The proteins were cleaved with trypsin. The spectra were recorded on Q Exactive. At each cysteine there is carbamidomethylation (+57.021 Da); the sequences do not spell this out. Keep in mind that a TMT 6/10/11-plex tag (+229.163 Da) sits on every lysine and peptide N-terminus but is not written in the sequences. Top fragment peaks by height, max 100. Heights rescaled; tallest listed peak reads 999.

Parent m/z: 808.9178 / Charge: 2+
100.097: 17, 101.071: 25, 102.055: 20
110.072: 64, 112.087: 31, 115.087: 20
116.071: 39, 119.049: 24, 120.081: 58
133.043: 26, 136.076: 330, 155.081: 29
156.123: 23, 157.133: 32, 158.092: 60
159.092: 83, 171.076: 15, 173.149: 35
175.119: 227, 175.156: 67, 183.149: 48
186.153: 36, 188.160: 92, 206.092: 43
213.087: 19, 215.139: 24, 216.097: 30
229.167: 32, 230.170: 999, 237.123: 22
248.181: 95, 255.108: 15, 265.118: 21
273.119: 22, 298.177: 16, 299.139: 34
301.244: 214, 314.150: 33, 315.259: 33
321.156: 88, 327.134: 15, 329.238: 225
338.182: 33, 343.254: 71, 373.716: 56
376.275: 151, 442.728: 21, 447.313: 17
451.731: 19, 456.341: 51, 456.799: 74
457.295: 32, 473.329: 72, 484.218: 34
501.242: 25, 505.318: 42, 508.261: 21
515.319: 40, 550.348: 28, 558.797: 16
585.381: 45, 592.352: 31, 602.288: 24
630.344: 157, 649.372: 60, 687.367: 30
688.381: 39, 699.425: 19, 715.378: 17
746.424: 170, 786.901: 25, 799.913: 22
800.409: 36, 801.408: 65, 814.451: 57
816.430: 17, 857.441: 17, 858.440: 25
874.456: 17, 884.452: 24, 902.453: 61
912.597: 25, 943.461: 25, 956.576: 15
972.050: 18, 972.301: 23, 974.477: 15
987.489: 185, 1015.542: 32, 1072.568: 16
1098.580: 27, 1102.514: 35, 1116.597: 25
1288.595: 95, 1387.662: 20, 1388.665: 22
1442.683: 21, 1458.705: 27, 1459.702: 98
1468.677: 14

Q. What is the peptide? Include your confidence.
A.
#1 VWDGNTLTYYR (99%)

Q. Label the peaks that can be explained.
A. 175.119 (y1 +R); 338.182 (y2 +Y); 501.242 (y3 +Y); 602.288 (y4 +T); 715.378 (y5 +L); 816.430 (y6 +T); 987.489 (y8 +GN); 1102.514 (y9 +D); 1288.595 (y10 +W); 329.238 (b1 +V); 515.319 (b2 +W); 630.344 (b3 +D); 687.367 (b4 +G); 801.408 (b5 +N); 902.453 (b6 +T); 1015.542 (b7 +L); 1116.597 (b8 +T); 158.092 (y1-NH3); 321.156 (y2-NH3); 484.218 (y3-NH3); 884.452 (b6-H2O); 1098.580 (b8-H2O); 301.244 (a1); 874.456 (a6); 799.913 (prec-H2O 2+); 800.409 (prec-NH3 2+); 255.108 (internal GNT-H2O); 273.119 (internal GNT); 112.087 (R-NH3 immonium); 136.076 (Y immonium); 159.092 (W immonium); 230.170 (whole tag)

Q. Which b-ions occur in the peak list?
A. b1, b2, b3, b4, b5, b6, b7 and b8.